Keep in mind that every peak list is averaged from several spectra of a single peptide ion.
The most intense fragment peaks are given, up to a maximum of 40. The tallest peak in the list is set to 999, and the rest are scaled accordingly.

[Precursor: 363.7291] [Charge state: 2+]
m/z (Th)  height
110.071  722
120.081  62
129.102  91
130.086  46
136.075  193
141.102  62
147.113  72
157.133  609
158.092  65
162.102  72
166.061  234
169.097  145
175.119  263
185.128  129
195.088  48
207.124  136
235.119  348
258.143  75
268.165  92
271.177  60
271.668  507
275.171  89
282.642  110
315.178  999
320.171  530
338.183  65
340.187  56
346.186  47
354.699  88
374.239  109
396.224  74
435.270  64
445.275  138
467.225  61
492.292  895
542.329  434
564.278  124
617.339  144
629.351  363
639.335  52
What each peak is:
- 147.113: y1
- 275.171: y2
- 374.239: y3
- 445.275: y4
- 542.329: y5
- 271.668: y5 2+
- 185.128: b2
- 129.102: y1-H2O
- 130.086: y1-NH3
- 258.143: y2-NH3
- 157.133: a2
- 268.165: PAV internal
- 396.224: PAVQ internal
Possible peptides:
1. ALPAVQK (99%)
Modifications: none; Chemical formula: C33H59N9O9; Calculated mass: 725.4436 Da; Source protein: Uncharacterized protein YgeY (ygeY, P65807); Residues: 281-287; Taxon: Escherichia coli; Residues the ladder does not order: A1-L2

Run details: The analysed material came from Escherichia coli. Ions fragmented via HCD.